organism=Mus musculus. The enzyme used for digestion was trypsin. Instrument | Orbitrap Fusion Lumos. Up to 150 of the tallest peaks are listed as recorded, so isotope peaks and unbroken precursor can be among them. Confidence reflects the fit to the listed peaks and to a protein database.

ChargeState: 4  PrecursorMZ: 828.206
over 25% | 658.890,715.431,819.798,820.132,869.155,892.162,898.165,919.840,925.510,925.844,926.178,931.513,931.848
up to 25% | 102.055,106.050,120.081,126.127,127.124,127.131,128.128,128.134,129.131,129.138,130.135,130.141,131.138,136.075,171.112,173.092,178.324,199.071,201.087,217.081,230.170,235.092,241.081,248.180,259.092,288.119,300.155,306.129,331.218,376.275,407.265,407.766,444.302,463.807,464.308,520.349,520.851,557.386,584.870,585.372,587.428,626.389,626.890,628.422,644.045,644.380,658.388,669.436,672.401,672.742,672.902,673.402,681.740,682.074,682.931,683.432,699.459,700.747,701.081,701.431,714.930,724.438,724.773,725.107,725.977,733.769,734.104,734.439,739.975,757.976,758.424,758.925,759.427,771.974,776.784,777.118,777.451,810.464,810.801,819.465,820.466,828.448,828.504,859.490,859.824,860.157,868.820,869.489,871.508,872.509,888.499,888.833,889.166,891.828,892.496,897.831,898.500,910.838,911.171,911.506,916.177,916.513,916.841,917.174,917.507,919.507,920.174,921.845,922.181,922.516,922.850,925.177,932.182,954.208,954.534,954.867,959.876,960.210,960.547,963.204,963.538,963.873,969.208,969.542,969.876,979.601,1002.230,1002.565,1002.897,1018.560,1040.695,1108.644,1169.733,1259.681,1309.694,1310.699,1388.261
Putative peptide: [TMT6plex]-TLLAAGDK[TMT6plex]DGDGK[TMT6plex]IGVEEFSTLVAES - 99%
Elemental formula: C137[13C]12H244N31[15N]3O49
Backbone bonds with an ion: 21 of 25
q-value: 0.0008
Protein match: Parvalbumin alpha (Pvalb, P32848)
Organism: Mus musculus
Residues whose order the peaks leave open: G6-D7, K8-D9, G10-D11, G12-K13
Peak labels: 106.05 [y1]; 235.09 [y2]; 306.13 [y3]; 331.22 [b1]; 444.30 [b2]; 557.39 [b3]; 628.42 [b4]; 699.46 [b5]; 871.51 [b7]; 672.40 [b9++]; 758.42 [b11++]; 644.05 [b13+++]; 681.74 [b14+++]; 700.75 [b15+++]; 733.77 [b16+++]; 776.78 [b17+++]; 819.80 [b18+++]; 868.82 [b19+++]; 897.83 [b20+++]; 931.51 [b21+++]; 969.21 [b22+++]; 1002.23 [b23+++]; 217.08 [y2-H2O]; 288.12 [y3-H2O]; 1388.26 [b21-NH3++]; 300.16 [int(VAE)]; 102.06 [E immonium]; 120.08 [F immonium]; 230.17 [whole tag]; 126.13 [reporter ion]; 127.12 [reporter ion]; 127.13 [reporter ion]; 128.13 [reporter ion]; 128.13 [reporter ion]; 129.13 [reporter ion]; 129.14 [reporter ion]; 130.14 [reporter ion]; 130.14 [reporter ion]; 131.14 [reporter ion]; 644.38 [b13+++ M+1]; 672.90 [b9++ M+1]; 673.40 [b9++ M+2]; 682.07 [b14+++ M+1]; 701.08 [b15+++ M+1]; 734.10 [b16+++ M+1]; 734.44 [b16+++ M+2]; 758.93 [b11++ M+1]; 759.43 [b11++ M+2]; 777.12 [b17+++ M+1]; 777.45 [b17+++ M+2]; 820.13 [b18+++ M+1]; 820.47 [b18+++ M+2]; 869.16 [b19+++ M+1]; 869.49 [b19+++ M+2]; 872.51 [b7 M+1]; 898.17 [b20+++ M+1]; 898.50 [b20+++ M+2]; 931.85 [b21+++ M+1]; 932.18 [b21+++ M+2]; 969.54 [b22+++ M+1]; 969.88 [b22+++ M+2]; 1002.57 [b23+++ M+1]; 1002.90 [b23+++ M+2]